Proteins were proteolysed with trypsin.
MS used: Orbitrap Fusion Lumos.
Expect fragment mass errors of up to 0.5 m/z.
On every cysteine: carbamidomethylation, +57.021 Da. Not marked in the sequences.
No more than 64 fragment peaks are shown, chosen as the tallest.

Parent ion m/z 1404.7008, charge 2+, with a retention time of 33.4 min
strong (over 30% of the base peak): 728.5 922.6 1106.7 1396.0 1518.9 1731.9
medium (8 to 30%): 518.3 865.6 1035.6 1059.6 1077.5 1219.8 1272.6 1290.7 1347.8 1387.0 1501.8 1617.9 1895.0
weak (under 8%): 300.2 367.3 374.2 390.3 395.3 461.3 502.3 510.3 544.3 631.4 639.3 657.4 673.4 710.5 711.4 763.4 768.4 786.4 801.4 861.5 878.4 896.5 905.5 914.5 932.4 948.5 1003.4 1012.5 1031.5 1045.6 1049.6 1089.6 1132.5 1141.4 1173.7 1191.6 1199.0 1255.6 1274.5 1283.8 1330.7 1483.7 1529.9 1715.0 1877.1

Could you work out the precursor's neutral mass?
2807.387 Da, which is the difference m/z − 1.00728 multiplied by 2.

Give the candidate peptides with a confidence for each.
{"ELGIDEEQYNVNGGAIAIGHPLGASGAR": "high"}

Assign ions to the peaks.
390.3 [y4]; 461.3 [y5 +A]; 518.3 [y6 +G]; 631.4 [y7 +L]; 728.5 [y8 +P]; 865.6 [y9 +H]; 922.6 [y10 +G]; 1035.6 [y11 +I]; 1106.7 [y12 +A]; 1219.8 [y13 +I]; 1347.8 [y15 +GA]; 1518.9 [y17 +NG]; 1617.9 [y18 +V]; 1731.9 [y19 +N]; 1895.0 [y20 +Y]; 1283.8 [y26^2]; 300.2 [b3 +ELG]; 657.4 [b6 +IDE]; 786.4 [b7 +E]; 914.5 [b8 +Q]; 1077.5 [b9 +Y]; 1191.6 [b10 +N]; 710.5 [y8-H2O]; 905.5 [y10-NH3]; 1330.7 [y15-NH3]; 1387.0 [y16-H2O]; 1501.8 [y17-NH3]; 1715.0 [y19-NH3]; 1877.1 [y20-H2O]; 395.3 [b4-H2O]; 510.3 [b5-H2O]; 639.3 [b6-H2O]; 768.4 [b7-H2O]; 896.5 [b8-H2O]; 1059.6 [b9-H2O]; 1173.7 [b10-H2O]; 1272.6 [b11-H2O]; 1049.6 [a9]; 1290.7 [y14 or b11]; 1396.0 [precursor-H2O^2]